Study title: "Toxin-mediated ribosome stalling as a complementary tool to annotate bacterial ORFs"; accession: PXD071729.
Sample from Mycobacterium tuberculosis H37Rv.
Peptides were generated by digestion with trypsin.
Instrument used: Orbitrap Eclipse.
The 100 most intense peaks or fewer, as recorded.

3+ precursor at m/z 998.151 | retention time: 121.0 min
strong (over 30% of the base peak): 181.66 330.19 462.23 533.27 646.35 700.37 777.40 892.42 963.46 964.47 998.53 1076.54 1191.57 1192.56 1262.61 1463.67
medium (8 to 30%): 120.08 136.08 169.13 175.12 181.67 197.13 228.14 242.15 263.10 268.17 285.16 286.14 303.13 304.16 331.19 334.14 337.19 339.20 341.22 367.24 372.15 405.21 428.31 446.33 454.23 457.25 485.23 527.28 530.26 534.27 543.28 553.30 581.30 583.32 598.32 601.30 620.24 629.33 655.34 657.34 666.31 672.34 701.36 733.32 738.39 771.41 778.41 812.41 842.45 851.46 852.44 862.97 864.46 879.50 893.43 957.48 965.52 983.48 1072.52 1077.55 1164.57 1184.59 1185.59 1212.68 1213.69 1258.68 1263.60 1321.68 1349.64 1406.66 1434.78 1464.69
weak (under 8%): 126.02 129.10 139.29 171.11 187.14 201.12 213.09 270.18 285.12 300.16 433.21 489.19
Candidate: FDAPVAVAADNLIMTGGSADLADMIAGTER
Match confidence: 0.99
PTMs: none | Formula: C127H206N34O45S2 | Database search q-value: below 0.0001 | Protein's organism: Mycobacterium tuberculosis | Measured neutral mass: 2991.431 Da
Assigned peaks:
120.08: imm F
169.13: int PV-CO
171.11: int VA
175.12: y(1)
197.13: int PV
228.14: int NL
242.15: int AVA
263.10: b(2)
268.17: int APV
270.18: int VAV
300.16: int ADL
303.13: int TGGS
304.16: y(2)
334.14: b(3)
339.20: int APVA
341.22: int NLI
367.24: int PVAV
372.15: int AADN
405.21: y(3)
462.23: y(4)
530.26: b(5)
533.27: y(5)
534.27: y(5) 13C
601.30: b(6)
629.33: y(6)-NH3
646.35: y(6)
666.31: y(13)-H2O++
700.37: b(7)
771.41: b(8)
777.40: y(7)
842.45: b(9)
892.42: y(8)
893.43: y(8) 13C
957.48: b(10)
963.46: y(9)
964.47: y(9) 13C
1076.54: y(10)
1077.55: y(10) 13C
1184.59: b(12)
1185.59: b(12) 13C
1191.57: y(11)
1192.56: y(11) 13C
1262.61: y(12)
1349.64: y(13)
1406.66: y(14)
1463.67: y(15)
1464.69: y(15) 13C